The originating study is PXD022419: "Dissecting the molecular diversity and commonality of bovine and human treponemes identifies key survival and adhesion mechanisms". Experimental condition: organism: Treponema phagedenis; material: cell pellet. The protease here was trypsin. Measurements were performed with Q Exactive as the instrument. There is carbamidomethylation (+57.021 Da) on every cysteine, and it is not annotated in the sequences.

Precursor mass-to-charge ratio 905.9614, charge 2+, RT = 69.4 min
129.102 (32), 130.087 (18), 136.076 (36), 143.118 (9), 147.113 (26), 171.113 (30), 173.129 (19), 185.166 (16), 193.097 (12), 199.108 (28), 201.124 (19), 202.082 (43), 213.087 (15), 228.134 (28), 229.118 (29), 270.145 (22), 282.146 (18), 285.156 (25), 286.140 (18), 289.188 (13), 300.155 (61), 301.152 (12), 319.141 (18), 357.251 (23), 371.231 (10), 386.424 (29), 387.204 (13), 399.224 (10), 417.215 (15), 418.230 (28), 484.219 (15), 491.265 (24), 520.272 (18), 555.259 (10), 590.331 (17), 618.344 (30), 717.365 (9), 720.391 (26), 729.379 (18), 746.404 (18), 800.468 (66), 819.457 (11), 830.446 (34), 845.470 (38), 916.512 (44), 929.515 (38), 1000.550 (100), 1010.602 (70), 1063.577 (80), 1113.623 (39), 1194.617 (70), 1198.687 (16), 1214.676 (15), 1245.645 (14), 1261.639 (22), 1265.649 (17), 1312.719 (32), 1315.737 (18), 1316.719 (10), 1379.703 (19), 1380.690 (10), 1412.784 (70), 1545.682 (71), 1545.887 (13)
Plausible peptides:
  LNGFNAMFAVQSIEAAK - firm
Elemental formula: C81H127N21O24S; Calculated monoisotopic mass: 1809.9084 Da; Precursor error: -0.1 ppm; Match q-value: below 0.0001
Annotated peaks:
129.102 32 y1-H2O
130.087 18 y1-NH3
136.076 36 unknown
143.118 9 unknown
147.113 26 y1
171.113 30 unknown
173.129 19 unknown
185.166 16 unknown
193.097 12 unknown
199.108 28 unknown
201.124 19 y2-NH3
202.082 43 unknown
213.087 15 unknown
228.134 28 b2
229.118 29 unknown
270.145 22 unknown
282.146 18 unknown
285.156 25 b3
286.140 18 unknown
289.188 13 y3
300.155 61 unknown
301.152 12 unknown
319.141 18 int NGF
357.251 23 unknown
371.231 10 unknown
386.424 29 unknown
387.204 13 unknown
399.224 10 unknown
417.215 15 unknown
418.230 28 y4
484.219 15 unknown
491.265 24 unknown
520.272 18 unknown
555.259 10 unknown
590.331 17 unknown
618.344 30 y6
717.365 9 unknown
720.391 26 unknown
729.379 18 y7-NH3
746.404 18 y7
800.468 66 unknown
819.457 11 unknown
830.446 34 unknown
845.470 38 y8
916.512 44 y9
929.515 38 unknown
1000.550 100 unknown
1010.602 70 unknown
1063.577 80 y10
1113.623 39 unknown
1194.617 70 y11
1198.687 16 unknown
1214.676 15 unknown
1245.645 14 unknown
1261.639 22 unknown
1265.649 17 y12
1312.719 32 unknown
1315.737 18 unknown
1316.719 10 unknown
1379.703 19 y13
1380.690 10 unknown
1412.784 70 unknown
1545.682 71 unknown
1545.887 13 unknown
Probable co-eluting peptide: SIPTPTTIAVINMDPLK [z=2] - y3 357.251, b4 399.224, y6 717.365, y7 830.446, y8 929.515, y9 1000.550, y11 1214.676, y12 1315.737, y13 1412.784